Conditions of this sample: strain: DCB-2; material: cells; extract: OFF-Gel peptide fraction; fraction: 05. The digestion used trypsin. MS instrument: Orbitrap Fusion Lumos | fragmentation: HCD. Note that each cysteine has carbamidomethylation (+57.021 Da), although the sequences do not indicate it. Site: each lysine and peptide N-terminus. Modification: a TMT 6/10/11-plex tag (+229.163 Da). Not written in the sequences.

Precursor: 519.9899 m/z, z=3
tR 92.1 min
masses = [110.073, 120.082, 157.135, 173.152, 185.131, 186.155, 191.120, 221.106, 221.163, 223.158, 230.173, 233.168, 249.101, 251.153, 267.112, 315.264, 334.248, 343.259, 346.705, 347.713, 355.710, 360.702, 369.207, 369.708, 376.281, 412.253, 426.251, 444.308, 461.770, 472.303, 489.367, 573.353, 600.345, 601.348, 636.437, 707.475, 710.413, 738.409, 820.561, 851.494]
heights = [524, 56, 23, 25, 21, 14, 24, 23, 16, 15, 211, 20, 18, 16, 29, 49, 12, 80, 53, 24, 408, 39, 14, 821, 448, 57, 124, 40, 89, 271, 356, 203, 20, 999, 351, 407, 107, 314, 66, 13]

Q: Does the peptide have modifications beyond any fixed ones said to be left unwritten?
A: No reportable modification.

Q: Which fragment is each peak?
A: 376.281 [y1 +K], 489.367 [y2 +L], 636.437 [y3 +F], 707.475 [y4 +A], 820.561 [y5 +L], 343.259 [b1 +I], 472.303 [b2 +E], 601.348 [b3 +E], 738.409 [b4 +H], 369.708 [b4++], 851.494 [b5 +L], 426.251 [b5++], 461.770 [b6++ +A], 360.702 [b4-H2O++], 315.264 [a1], 444.308 [a2], 573.353 [a3], 710.413 [a4], 157.135 [internal-LA-CO], 185.131 [internal-LA], 223.158 [internal-HL-CO], 249.101 [internal-EH-H2O], 251.153 [internal-HL], 267.112 [internal-EH], 110.073 [Imm-H], 120.082 [Imm-F], 230.173 [tag ion]

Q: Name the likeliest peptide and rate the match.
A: IEEHLAFLK
Confidence in the match: 0.99

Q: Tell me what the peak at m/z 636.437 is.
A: m/z 636.437 is y3: the last 3 residues (FLK), charge 1+.